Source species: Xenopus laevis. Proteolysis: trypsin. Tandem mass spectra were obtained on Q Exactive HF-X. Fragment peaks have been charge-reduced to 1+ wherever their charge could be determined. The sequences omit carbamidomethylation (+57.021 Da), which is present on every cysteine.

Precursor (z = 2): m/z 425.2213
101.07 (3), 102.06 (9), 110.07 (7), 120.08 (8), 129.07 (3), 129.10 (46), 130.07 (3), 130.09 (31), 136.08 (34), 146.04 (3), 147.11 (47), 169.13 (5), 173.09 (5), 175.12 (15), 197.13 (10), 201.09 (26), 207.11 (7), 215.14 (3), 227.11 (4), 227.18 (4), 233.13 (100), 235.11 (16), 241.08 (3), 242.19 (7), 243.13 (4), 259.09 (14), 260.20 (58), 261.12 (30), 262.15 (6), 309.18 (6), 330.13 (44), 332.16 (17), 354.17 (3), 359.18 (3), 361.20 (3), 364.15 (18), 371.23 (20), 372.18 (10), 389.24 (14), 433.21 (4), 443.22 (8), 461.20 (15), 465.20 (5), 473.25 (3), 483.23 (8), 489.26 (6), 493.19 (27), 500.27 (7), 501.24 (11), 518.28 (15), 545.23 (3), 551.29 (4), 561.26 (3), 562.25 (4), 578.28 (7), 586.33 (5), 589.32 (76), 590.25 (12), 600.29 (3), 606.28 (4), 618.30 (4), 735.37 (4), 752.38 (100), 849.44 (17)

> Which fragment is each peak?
{"147.11": "y1 +K", "260.20": "y2 +L", "389.24": "y3 +E", "518.28": "y4 +E", "589.32": "y5 +A", "752.38": "y6 +Y", "261.12": "b2 +PY", "332.16": "b3 +A", "461.20": "b4 +E", "590.25": "b5 +E", "129.10": "y1-18", "130.09": "y1-17", "242.19": "y2-18", "371.23": "y3-18", "500.27": "y4-18", "233.13": "a2", "433.21": "a4", "562.25": "a5", "849.44": "precursor", "173.09": "int(AE-28)", "201.09": "int(AE)", "207.11": "int(YA-28)", "215.14": "int(EL-28)", "235.11": "int(YA)", "241.08": "int(EE-18)", "243.13": "int(EL)", "259.09": "int(EE)", "330.13": "int(AEE)", "354.17": "int(EEL-18)", "364.15": "int(YAE)", "372.18": "int(EEL)", "443.22": "int(AEEL)", "493.19": "int(YAEE)", "102.06": "Imm-E", "136.08": "Imm-Y"}

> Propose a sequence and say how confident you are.
PYAEELK
Probability correct: 99%

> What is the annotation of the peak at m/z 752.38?
At m/z 752.38 the ion is y6, which denotes the last 6 residues (YAEELK), charge 1+.

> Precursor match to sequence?
Computed m/z 425.2213, giving +0.1 ppm error.

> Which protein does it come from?
Apolipoprotein A-IV (apoa4.L, Q5XHD2), residues 137 to 143; the same sequence is also encoded elsewhere (other genes: 3).

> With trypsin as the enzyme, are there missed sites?
None were missed.